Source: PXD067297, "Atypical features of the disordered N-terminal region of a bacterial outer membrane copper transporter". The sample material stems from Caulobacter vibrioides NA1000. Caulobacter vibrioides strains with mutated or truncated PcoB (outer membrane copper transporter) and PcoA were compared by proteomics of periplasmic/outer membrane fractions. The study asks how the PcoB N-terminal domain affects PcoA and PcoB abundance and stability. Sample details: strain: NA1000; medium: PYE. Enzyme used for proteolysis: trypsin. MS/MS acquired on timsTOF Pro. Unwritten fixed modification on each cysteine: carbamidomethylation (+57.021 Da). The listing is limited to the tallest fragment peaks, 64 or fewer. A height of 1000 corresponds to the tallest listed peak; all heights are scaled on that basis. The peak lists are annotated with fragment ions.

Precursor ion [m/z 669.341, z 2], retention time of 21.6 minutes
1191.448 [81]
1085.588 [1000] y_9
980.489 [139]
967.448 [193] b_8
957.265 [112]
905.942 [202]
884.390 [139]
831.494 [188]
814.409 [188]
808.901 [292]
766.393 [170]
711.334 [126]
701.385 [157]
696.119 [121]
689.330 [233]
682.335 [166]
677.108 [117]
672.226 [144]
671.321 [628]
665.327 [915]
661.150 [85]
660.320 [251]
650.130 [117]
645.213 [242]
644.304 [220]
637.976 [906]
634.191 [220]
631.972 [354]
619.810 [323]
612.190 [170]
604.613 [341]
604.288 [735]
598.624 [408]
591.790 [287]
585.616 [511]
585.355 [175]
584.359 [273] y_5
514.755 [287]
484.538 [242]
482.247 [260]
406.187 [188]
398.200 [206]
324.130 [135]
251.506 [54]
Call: HDSLWDGRPVR
Est. probability: 0.90
Alternative assignments: n/a
Chemical formula: C58H88N20O17
Monoisotopic mass: 1336.6636 Da
Bonds covered: 3 of 10
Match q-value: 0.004
Protein's organism: Caulobacter vibrioides
Observed mass: 1336.667 Da
Order not fixed by the main ion series: H1-D2, S3-D6, G7-R8, P9-R11